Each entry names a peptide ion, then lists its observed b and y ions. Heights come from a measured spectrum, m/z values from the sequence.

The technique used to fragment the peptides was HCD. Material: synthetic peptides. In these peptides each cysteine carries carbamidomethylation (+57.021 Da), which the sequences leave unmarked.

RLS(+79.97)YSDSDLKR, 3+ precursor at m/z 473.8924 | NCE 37
175.1190	809	y1
208.6526	519	y3++
266.1661	140	y4++
270.1924	889	b2
303.2139	669	y2
309.6821	330	y5++
367.1956	60	y6++
410.7116	30	y7++
416.2980	999	y3
531.3250	549	y4
618.3569	729	y5
733.3839	430	y6
820.4159	190	y7

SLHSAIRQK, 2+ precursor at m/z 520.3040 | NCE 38
147.1128	80	y1
201.1234	40	b2
275.1714	40	y2
338.1823	240	b3
420.2459	450	y7++
431.2725	60	y3
544.3566	90	y4
615.3937	280	y5
702.4257	999	y6
839.4846	250	y7

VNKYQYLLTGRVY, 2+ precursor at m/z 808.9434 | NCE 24
182.0812	30	y1
214.1186	160	b2
281.1496	30	y2
342.2136	270	b3
437.2507	50	y3
494.2722	380	y4
505.2769	450	b4
595.3198	559	y5
633.3355	280	b5
668.8723	460	b11++
702.3877	999	y11++
708.4039	589	y6
718.4064	729	b12++
759.4092	460	y12++
796.3988	200	b6
821.4880	519	y7
909.4828	190	b7
984.5513	679	y8
1022.5670	190	b8
1112.6099	719	y9
1123.6146	110	b9
1180.6361	20	b10
1275.6732	699	y10
1336.7372	20	b11
1403.7682	70	y11

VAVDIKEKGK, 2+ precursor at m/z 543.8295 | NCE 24
147.1128	250	y1
171.1128	444	b2
204.1343	166	y2
270.1812	111	b3
332.2292	166	y3
385.2082	222	b4
409.2425	83	y7++
458.7767	999	y8++
461.2718	111	y4
494.2953	694	y9++
498.2922	83	b5
589.3668	278	y5
702.4509	278	y6
755.4298	111	b7
817.4778	555	y7
883.5247	194	b8
916.5462	472	y8

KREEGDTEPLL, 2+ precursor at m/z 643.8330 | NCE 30
132.1019	20	y1
245.1860	90	y2
285.2033	10	b2
342.2387	629	y3
358.1721	10	b6++
408.6960	40	b7++
473.2173	170	b8++
521.7437	749	b9++
543.2885	40	b4
578.2856	370	b10++
600.3100	20	b5
715.3369	180	b6
816.3846	60	b7
873.4200	10	y8
945.4272	999	b8
1155.5641	60	b10
1158.5637	10	y10

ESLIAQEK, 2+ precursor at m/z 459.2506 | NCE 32
147.1128	40	y1
217.0819	70	b2
276.1554	180	y2
294.6712	30	y5++
330.1660	20	b3
404.2140	90	y3
475.2511	999	y4
588.3351	420	y5
701.4192	120	y6
788.4512	40	y7

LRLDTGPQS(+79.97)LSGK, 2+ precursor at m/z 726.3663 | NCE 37
147.1128	539	y1
204.1343	769	y2
270.1924	130	b2
291.1663	829	y3
404.2504	180	y4
498.3035	729	b4
599.3511	250	b5
656.3726	999	b6
753.4254	150	b7
881.4839	380	b8

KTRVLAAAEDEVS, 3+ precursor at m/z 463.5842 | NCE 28
106.0499	320	y1
205.1183	110	y2
334.1609	10	y3
370.7425	30	b7++
406.2610	110	b8++
470.7823	160	b9++
528.2958	769	b10++
592.8171	999	b11++
598.4035	30	b5
642.3513	100	b12++
669.4406	40	b6
740.4777	50	b7
811.5148	60	b8
940.5574	50	b9
1055.5844	70	b10
1184.6270	50	b11

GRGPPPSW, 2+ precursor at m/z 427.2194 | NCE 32
184.6057	230	b4++
205.0972	519	y1
214.1299	140	b2
233.1321	999	b5++
271.1513	649	b3
281.6584	150	b6++
292.1292	110	y2
325.1745	50	b7++
368.2041	619	b4
389.1819	90	y3
465.2568	460	b5
486.2347	80	y4
562.3096	30	b6
649.3416	799	b7

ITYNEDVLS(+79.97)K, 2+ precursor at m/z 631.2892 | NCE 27
147.1128	490	y1
215.1390	999	b2
314.1112	140	y2
427.1952	70	y3
492.2453	60	b4
524.2233	120	y8++
526.2637	170	y4
574.7472	110	y9++
641.2906	170	y5
736.3148	50	b6
770.3332	120	y6
835.3832	50	b7
884.3761	450	y7
1047.4395	859	y8
1148.4871	460	y9

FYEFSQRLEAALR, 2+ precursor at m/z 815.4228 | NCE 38
175.1190	999	y1
288.2030	80	y2
311.1390	639	b2
359.2401	90	y3
414.7561	20	y7++
430.2773	529	y4
440.1816	350	b3
478.7854	70	y8++
522.3015	60	y9++
559.3198	200	y5
595.8356	579	y10++
660.3569	30	y11++
672.4039	320	y6
674.2820	20	b5
741.8886	50	y12++
958.4418	110	b7
1071.5258	20	b8
1200.5684	210	b9
1271.6055	90	b10
1342.6426	150	b11
1455.7267	100	b12

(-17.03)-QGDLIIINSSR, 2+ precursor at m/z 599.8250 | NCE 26
175.1190	10	y1
262.1510	20	y2
284.0877	20	b3
349.1830	50	y3
397.1718	460	b4
401.7427	10	y7++
463.2259	270	y4
510.2558	420	b5
576.3100	569	y5
623.3399	130	b6
689.3940	999	y6
736.4240	10	b7
802.4781	130	y7